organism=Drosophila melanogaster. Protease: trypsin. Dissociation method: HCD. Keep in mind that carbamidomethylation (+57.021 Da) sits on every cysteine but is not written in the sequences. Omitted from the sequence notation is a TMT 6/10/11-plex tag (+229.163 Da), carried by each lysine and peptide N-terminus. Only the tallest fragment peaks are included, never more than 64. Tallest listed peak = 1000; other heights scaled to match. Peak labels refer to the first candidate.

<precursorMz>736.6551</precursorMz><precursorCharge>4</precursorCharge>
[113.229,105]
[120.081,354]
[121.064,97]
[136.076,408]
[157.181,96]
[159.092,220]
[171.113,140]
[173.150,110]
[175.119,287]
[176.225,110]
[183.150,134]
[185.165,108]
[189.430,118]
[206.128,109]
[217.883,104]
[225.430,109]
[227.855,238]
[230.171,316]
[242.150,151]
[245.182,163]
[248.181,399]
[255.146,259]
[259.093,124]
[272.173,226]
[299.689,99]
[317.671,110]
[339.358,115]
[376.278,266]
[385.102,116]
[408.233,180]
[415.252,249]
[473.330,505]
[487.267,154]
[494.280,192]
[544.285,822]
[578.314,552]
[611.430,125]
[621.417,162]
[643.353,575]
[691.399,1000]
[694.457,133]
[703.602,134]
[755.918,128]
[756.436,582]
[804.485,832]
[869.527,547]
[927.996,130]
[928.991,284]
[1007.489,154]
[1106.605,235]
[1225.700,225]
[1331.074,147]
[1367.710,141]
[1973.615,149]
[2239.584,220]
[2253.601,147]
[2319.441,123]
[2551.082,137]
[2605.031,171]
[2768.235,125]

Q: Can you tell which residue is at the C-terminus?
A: Residue: arginine (R).

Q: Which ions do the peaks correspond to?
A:
* 136.076 = imm. Y
* 171.113 = internal-GL
* 175.119 = y(1)
* 230.171 = whole tag
* 242.150 = internal-IAG
* 255.146 = y(2)-NH3
* 259.093 = internal-EE
* 272.173 = y(2)
* 415.252 = b(2)
* 487.267 = y(4)
* 544.285 = y(5)
* 578.314 = b(3)
* 643.353 = y(6)
* 691.399 = b(4)
* 756.436 = y(7)
* 804.485 = b(5)
* 869.527 = y(8)
* 1106.605 = b(8)
* 1225.700 = y(12)

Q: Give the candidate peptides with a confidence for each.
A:
1. ANYLLNSTIAGLEEADAVLLVGTNPR, probability 99%

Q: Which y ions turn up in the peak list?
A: y1, y2, y4, y5, y6, y7, y8 and y12.

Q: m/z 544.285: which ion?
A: m/z 544.285 corresponds to y(5), i.e. the last 5 residues (GTNPR), charge 1+.